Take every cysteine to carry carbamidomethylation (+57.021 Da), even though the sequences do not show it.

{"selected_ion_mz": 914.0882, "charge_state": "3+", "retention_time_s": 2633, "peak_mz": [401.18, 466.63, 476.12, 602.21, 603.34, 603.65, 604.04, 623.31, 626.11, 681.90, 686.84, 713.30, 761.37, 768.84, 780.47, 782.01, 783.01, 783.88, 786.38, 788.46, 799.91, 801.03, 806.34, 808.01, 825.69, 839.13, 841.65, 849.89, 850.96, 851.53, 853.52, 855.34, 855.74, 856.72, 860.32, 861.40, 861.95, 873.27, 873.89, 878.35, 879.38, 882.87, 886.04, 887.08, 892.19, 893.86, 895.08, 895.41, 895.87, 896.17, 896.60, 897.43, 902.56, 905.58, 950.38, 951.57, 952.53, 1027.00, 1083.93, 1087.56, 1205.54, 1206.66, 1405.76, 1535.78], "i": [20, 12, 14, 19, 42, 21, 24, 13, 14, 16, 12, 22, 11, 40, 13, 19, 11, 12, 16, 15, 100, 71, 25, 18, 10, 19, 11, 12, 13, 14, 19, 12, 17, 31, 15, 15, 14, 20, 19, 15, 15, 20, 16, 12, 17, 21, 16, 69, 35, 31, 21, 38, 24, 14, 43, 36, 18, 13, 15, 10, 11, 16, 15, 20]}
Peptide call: KETSSGPVVEDFEEPSAPSNYNEAR with an M+1 precursor
P(correct): 0.75
Annotation: 603.34 is y11++; 786.38 is b8; 806.34 is y14++; 850.96 is b16-H2O++; 853.52 is y7; 860.32 is b16++; 895.41 is b17++; 950.38 is y8; 1027.00 is y18++; 1205.54 is y11; 1405.76 is b13

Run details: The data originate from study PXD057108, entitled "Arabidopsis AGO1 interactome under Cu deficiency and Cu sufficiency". The biological source of the sample is Arabidopsis thaliana. For digestion, trypsin was used. Which instrument and fragmentation? Orbitrap Fusion and CID. Fragment tolerance: 0.5 m/z.